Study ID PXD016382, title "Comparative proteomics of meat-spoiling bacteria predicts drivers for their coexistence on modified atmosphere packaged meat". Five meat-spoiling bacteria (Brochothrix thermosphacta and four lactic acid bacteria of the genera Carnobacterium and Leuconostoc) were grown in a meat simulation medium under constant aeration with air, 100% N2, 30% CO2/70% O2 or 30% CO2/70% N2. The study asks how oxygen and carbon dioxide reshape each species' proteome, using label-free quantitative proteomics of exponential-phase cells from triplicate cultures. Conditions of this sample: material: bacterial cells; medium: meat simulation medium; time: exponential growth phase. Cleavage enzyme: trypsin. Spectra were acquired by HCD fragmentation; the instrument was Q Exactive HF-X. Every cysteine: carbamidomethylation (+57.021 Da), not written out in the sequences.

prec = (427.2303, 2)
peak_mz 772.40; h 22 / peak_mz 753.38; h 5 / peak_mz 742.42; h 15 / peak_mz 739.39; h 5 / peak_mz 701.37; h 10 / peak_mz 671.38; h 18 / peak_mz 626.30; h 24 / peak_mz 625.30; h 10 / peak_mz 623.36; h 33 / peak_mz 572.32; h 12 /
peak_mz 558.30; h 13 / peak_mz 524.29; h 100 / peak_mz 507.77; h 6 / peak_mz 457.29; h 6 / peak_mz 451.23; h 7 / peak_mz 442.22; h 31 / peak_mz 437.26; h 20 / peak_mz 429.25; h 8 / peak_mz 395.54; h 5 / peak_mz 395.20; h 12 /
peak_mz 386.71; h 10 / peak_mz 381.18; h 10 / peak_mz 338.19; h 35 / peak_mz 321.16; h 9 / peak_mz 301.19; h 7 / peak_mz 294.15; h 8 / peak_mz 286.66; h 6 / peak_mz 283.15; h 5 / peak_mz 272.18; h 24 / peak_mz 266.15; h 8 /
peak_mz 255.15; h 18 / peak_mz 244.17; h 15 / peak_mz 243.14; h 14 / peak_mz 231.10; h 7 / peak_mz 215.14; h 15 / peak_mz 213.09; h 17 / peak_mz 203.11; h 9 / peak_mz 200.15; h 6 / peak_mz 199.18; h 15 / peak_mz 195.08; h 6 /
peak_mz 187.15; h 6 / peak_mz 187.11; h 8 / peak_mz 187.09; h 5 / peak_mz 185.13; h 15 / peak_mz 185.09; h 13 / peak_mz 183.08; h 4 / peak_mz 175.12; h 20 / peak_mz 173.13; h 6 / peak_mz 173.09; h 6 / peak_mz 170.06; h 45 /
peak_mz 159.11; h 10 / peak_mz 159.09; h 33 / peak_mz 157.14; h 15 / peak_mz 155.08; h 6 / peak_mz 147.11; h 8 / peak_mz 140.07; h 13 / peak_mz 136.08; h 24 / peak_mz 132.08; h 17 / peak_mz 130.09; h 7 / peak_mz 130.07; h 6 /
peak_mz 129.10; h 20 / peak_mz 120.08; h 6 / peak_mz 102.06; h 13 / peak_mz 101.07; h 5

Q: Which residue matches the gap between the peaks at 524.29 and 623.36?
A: The match is valine (V): gap 99.07, residue mass 99.07.

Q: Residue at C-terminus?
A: Arginine, written R.

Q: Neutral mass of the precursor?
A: M = (m/z − 1.00728) × 2 = 852.446 Da.

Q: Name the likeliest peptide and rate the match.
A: ETVSVYR (99%)

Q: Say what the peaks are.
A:
102.06,a(1)
136.08,imm Y
175.12,y(1)
203.11,a(2)
213.09,b(2)-H2O
231.10,b(2)
321.16,y(2)-NH3
338.19,y(2)
437.26,y(3)
524.29,y(4)
623.36,y(5)